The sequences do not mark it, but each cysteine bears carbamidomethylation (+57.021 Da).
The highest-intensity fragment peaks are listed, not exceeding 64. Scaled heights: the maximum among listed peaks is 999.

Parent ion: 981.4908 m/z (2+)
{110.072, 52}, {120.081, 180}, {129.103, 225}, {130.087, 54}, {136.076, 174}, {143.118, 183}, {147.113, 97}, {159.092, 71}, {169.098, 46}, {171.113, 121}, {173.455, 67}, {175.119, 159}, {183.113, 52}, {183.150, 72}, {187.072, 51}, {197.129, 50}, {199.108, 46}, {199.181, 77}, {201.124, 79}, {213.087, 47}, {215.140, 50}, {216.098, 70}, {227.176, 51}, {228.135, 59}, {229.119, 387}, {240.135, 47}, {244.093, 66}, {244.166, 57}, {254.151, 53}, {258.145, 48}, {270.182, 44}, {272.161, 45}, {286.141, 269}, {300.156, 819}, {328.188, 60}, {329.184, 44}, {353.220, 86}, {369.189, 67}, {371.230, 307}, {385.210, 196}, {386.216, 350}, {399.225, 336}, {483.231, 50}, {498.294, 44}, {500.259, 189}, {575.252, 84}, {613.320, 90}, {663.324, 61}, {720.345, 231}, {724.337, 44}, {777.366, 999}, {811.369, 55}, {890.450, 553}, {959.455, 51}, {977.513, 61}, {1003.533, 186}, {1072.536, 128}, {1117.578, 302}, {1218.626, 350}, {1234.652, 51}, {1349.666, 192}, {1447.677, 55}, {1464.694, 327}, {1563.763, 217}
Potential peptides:
- IDAVVDMTNLIGGYNPNR (prob. 99%)
Modifications: none
Precursor error: -0.3 ppm
Cleavages seen: 15 of 17
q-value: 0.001
Measured neutral mass: 1960.967 Da
What each peak is: 175.119 -> y1, 386.216 -> y3, 500.259 -> y4, 663.324 -> y5, 720.345 -> y6, 777.366 -> y7, 890.450 -> y8, 1003.533 -> y9, 1117.578 -> y10, 1218.626 -> y11, 1349.666 -> y12, 1464.694 -> y13, 1563.763 -> y14, 229.119 -> b2, 300.156 -> b3, 399.225 -> b4, 498.294 -> b5, 613.320 -> b6, 959.455 -> b9, 1072.536 -> b10, 369.189 -> y3-NH3, 483.231 -> y4-NH3, 1447.677 -> y13-NH3, 724.337 -> y13-NH3++, 201.124 -> a2, 272.161 -> a3, 371.230 -> a4, 143.118 -> internal AV-CO, 171.113 -> internal AV, 187.072 -> internal DA, 199.181 -> internal LI-CO, 216.098 -> internal TN, 227.176 -> internal LI, 228.135 -> internal NL, 270.182 -> internal AVV, 286.141 -> internal DAV, 329.184 -> internal TNL, 385.210 -> internal DAVV, 136.076 -> Y immonium

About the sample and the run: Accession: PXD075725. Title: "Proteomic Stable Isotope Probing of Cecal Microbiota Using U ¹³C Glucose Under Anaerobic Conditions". Sample conditions: organism: mouse cecal microbiota; treatment: 100% U-13C glucose labelling; medium: deoxygenated M9 medium with 0.3 g/L sodium thioglycolate; setting: anaerobic incubation. enzyme=trypsin. Acquisition details: instrument Orbitrap Fusion Lumos, fragmentation HCD.